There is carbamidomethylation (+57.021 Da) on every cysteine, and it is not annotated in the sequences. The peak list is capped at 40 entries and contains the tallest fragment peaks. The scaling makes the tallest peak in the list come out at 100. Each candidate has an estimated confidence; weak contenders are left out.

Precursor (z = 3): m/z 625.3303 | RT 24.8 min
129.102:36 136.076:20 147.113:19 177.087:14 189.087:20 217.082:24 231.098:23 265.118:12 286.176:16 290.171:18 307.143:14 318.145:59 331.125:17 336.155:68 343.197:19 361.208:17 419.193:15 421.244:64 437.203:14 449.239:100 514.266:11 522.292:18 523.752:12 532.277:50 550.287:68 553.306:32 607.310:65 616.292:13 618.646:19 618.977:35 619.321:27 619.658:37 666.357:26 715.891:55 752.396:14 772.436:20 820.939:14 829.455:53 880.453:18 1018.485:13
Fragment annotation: 147.113 -> y1; 752.396 -> y6; 880.453 -> y7; 666.357 -> y11^2; 715.891 -> y12^2; 772.436 -> y13^2; 829.455 -> y14^2; 553.306 -> y14^3; 217.082 -> b2; 331.125 -> b3; 129.102 -> y1-H2O; 189.087 -> a2; 619.321 -> parent-H2O^3; 619.658 -> parent-NH3^3; 136.076 -> immonium Y
Likeliest peptide: SENLVKSHVQLQNYSK
Chance of being right: 99%
Modifications: none; Formula: C81H132N24O27

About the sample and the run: Conditions of this sample: run type: standard. Fragmentation type: HCD. Source: synthetic peptides.